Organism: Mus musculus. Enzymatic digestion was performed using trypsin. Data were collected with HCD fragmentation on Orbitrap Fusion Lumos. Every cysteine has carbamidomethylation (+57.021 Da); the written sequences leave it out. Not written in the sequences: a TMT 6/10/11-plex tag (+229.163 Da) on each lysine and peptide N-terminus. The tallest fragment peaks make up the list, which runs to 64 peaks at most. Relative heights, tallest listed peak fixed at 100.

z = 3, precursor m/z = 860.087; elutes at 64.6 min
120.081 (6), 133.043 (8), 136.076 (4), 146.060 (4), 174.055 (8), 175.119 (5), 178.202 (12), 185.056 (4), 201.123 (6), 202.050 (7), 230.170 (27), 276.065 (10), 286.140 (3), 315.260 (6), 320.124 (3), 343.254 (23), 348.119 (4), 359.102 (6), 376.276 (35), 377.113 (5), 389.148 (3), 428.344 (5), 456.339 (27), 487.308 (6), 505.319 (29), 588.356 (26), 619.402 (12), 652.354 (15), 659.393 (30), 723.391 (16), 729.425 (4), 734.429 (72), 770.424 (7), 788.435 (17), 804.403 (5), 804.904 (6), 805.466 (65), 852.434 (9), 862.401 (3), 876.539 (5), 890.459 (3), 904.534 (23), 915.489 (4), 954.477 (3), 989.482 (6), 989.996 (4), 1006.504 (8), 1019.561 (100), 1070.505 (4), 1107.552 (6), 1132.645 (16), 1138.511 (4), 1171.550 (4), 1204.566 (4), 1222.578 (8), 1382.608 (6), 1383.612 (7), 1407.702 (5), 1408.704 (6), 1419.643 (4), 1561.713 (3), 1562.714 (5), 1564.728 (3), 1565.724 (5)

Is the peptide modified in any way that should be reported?
The answer is yes: dioxidation on W12 and oxidation on M15.

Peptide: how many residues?
The peptide has 17 residues.

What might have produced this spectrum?
LIYDAVDICDTW(diox)EAM(ox)EK
How sure: high, 90%
Lower-ranked matches: -

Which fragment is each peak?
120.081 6 none
133.043 8 immonium C(cam)
136.076 4 immonium Y
146.060 4 none
174.055 8 none
175.119 5 none
178.202 12 none
185.056 4 none
201.123 6 none
202.050 7 none
230.170 27 tag ion
276.065 10 internal CD
286.140 3 internal DAV
315.260 6 a1
320.124 3 internal TW(diox)
343.254 23 b1
348.119 4 internal W(diox)E
359.102 6 internal CDT-H2O
376.276 35 y1
377.113 5 internal CDT
389.148 3 internal DIC
428.344 5 a2
456.339 27 b2
487.308 6 y2-H2O
505.319 29 y2
588.356 26 y3-CH4SO
619.402 12 b3
652.354 15 y3
659.393 30 y4-CH4SO
723.391 16 y4
729.425 4 none
734.429 72 b4
770.424 7 none
788.435 17 y5-CH4SO
804.403 5 none
804.904 6 none
805.466 65 b5
852.434 9 y5
862.401 3 none
876.539 5 a6
890.459 3 none
904.534 23 b6
915.489 4 none
954.477 3 none
989.482 6 none
989.996 4 none
1006.504 8 y6-CH4SO
1019.561 100 b7
1070.505 4 y6
1107.552 6 y7-CH4SO
1132.645 16 b8
1138.511 4 none
1171.550 4 y7
1204.566 4 none
1222.578 8 y8-CH4SO
1382.608 6 y9-CH4SO
1383.612 7 y9-CH4SO+i
1407.702 5 b10
1408.704 6 b10+i
1419.643 4 none
1561.713 3 none
1562.714 5 none
1564.728 3 none
1565.724 5 none

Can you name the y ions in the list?
y1, y2, y3, y4, y5, y6 and y7.

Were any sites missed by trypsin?
Count: 0.

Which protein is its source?
Estradiol 17 beta-dehydrogenase 5 (Akr1c6, P70694), residues 137 to 153.